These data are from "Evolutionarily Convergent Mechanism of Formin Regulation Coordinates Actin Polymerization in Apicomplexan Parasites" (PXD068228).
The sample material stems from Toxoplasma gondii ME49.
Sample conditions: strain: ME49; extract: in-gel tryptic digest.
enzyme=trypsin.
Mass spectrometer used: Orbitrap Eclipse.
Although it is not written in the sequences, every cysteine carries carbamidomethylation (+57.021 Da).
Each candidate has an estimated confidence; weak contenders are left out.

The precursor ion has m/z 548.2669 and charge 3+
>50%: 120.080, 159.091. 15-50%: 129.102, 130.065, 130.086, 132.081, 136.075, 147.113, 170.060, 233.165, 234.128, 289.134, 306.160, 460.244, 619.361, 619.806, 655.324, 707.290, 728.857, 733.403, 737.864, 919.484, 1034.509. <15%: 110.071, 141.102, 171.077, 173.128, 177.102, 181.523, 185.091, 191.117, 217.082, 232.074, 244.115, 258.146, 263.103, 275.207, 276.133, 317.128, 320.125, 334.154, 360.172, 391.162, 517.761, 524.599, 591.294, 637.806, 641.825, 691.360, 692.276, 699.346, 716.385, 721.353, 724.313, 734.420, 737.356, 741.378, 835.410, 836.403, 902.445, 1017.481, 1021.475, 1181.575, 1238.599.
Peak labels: y1 +K = 147.113, y2 +K = 275.207, y5 +ACL = 619.361, y6 +N = 733.403, y7 +W = 919.484, y7(2+) = 460.244, y8 +D = 1034.509, y8(2+) = 517.761, y9 +F = 1181.575, y9(2+) = 591.294, y10 +G = 1238.599, y10(2+) = 619.806, y11(2+) +A = 655.324, y12(2+) +F = 728.857, b2 +WF = 334.154, b6 = 724.313, y1-H2O = 129.102, y1-NH3 = 130.086, y6-NH3 = 716.385, y7-NH3 = 902.445, y8-NH3 = 1017.481, a2 = 306.160, internal-AC = 232.074, internal-FD = 263.103, internal-FAG = 276.133, internal-GFD = 320.125, internal-AGFD = 391.162, immonium F = 120.080, immonium W = 159.091
Proposed peptides: {"WFAGFDWNACLKK": "99%"}
Elemental formula: C79H107N19O18S
Share of listed intensity explained: 59%
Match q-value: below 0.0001
Source protein: AGC kinase (TGME49_226030, A0A125YVN4)